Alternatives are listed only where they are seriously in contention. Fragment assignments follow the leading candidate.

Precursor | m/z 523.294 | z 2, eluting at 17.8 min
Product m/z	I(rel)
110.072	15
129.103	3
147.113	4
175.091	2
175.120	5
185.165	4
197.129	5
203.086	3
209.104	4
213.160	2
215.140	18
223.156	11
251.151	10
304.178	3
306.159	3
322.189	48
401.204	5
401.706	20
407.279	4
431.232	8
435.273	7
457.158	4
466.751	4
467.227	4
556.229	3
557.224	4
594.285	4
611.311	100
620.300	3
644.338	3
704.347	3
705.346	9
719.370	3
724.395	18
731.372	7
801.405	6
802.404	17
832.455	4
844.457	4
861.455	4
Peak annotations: 175.120 y_1, 306.159 y_2, 611.311 y_5, 724.395 y_6, 861.455 y_7, 431.232 y_7++, 466.751 y_8++, 322.189 b_3, 435.273 b_4, 594.285 y_5-NH3, 304.178 b_3-H2O, 407.279 a_4, 209.104 AH internal, 223.156 HI-CO internal, 251.151 HI internal, 110.072 imm. H
Interpretation: LAHIPAHMR
Probability: 99%
PTMs: none; Calculated monoisotopic mass: 1044.5651 Da; Explained intensity: 64%; Cleavages seen: 6 of 8; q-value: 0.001; Protein match: Thiazole synthase (thiG, Q72AA3); Residues: 64-72; Taxon: Nitratidesulfovibrio vulgaris; Measured neutral mass: 1044.573 Da; Termini: one end was not made by the enzyme; Residues whose order the peaks leave open: P5-H7

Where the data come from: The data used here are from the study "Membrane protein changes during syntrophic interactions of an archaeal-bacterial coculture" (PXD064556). Species in the dataset: Nitratidesulfovibrio vulgaris str. Hildenborough and Methanococcus maripaludis S2. Recorded for this sample: material: whole cells; medium: CCMA medium, anaerobic, 37 °C; time: stationary phase. Protein cleavage by trypsin. MS2 spectra: HCD, acquired on Orbitrap Exploris 480.